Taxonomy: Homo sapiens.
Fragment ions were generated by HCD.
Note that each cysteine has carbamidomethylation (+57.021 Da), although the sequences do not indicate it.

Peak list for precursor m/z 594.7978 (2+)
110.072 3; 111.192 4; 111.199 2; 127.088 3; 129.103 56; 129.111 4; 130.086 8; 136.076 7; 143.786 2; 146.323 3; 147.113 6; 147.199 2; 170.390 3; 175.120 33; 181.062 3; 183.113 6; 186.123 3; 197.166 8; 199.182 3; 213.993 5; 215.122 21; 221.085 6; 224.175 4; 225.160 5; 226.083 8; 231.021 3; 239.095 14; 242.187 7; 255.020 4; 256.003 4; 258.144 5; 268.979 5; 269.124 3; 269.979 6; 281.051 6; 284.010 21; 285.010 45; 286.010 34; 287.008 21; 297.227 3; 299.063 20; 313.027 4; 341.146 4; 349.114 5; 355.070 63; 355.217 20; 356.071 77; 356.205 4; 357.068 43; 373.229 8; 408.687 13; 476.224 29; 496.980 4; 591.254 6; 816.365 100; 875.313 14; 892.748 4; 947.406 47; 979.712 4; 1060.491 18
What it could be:
1. KLMPQDWDR - near certain
Modified residues: none | Formula: C52H81N15O15S | Theoretical neutral mass: 1187.5757 Da | Protein's organism: Homo sapiens | Order taken from the database: P4-Q5, W7-D8
Annotated peaks: 816.365 -> y6; 947.406 -> y7; 175.120 -> y1; 476.224 -> y3; 355.217 -> b3-H2O; 1060.491 -> y8; 408.687 -> y6^2+; 373.229 -> b3; 242.187 -> b2; 591.254 -> y4; 225.160 -> b2-NH3; 224.175 -> b2-H2O; 341.146 -> internal PQD; 356.205 -> b3-NH3